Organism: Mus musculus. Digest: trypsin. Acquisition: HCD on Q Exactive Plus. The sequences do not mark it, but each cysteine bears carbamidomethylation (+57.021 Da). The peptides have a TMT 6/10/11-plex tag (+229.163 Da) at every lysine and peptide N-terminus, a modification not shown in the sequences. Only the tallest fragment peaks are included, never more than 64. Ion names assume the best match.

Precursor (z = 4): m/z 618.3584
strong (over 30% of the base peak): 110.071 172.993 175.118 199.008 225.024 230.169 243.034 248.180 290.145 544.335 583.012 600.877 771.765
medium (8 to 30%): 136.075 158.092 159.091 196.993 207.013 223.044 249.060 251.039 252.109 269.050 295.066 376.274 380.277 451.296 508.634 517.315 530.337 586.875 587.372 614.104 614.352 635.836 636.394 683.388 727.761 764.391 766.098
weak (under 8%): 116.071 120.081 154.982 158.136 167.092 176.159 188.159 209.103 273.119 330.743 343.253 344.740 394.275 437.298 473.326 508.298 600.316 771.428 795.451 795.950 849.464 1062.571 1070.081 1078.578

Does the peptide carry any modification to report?
Affirmative: deamidation on N14.

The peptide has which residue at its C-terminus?
R (arginine).

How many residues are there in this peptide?
15 residues long.

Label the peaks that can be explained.
| m/z | ion |
|---|---|
| 110.071 | H immonium |
| 158.092 | y(1)-NH3 |
| 159.091 | W immonium |
| 175.118 | y(1) |
| 230.169 | cleaved tag |
| 273.119 | y(2)-NH3 |
| 290.145 | y(2) |
| 344.740 | b(2)^2 |
| 394.275 | b(3)^2 |
| 451.296 | b(4)^2 |
| 508.298 | b(9)^3 |
| 508.634 | b(9)^3+i |
| 544.335 | b(5)^2 |
| 600.316 | y(8)^2 |
| 600.877 | b(6)^2 |
| 614.104 | parent-NH3^4 |
| 614.352 | parent-NH3^4+i |
| 635.836 | y(9)^2 |
| 636.394 | b(7)^2 |
| 727.761 | b(13)^3 |
| 766.098 | b(14)^3 |
| 849.464 | y(5) |
| 1062.571 | y(7) |

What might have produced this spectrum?
TKVNWLAHNVSKDN(+0.98)R - 99%

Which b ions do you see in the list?
b2, b3, b4, b5, b6, b7, b9, b13 and b14.